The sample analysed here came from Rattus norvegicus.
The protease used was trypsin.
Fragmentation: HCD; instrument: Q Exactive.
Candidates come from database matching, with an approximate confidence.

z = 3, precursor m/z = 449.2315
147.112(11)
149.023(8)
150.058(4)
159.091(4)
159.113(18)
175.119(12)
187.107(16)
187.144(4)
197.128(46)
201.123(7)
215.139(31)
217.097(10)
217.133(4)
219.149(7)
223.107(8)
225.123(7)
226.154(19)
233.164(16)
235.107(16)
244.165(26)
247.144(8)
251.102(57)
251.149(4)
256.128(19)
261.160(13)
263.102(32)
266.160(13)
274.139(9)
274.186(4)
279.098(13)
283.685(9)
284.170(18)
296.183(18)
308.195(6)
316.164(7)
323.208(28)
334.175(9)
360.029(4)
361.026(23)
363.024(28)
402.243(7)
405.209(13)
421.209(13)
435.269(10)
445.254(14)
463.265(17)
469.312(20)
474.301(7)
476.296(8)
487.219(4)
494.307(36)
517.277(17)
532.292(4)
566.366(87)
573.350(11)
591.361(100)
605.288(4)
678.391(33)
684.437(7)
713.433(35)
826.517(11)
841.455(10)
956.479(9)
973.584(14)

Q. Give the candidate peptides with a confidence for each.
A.
* ELFDYSPPLHK - 99%

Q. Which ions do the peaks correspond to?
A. y1+ (147.112); y2+ (284.170); y4+ (494.307); y5+ (591.361); y5++ (296.183); y6+ (678.391); y7+ (841.455); y8+ (956.479); y2-H2O+ (266.160); y4-H2O+ (476.296); b2-H2O+ (225.123); b4-H2O+ (487.219); a2+ (215.139); internal-PPL (308.195); internal-PPLH (445.254)

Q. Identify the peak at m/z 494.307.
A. The ion at m/z 494.307 is y4+, corresponding to the last 4 residues (PLHK), charge 1+.

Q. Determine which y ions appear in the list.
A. y1, y2, y4, y5, y6, y7 and y8.

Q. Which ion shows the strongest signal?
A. For m/z 591.361, the assignment is y5+: the last 5 residues (PPLHK), charge 1+.

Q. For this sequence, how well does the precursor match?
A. The m/z should be 449.2311 in theory, so the error is +0.9 ppm.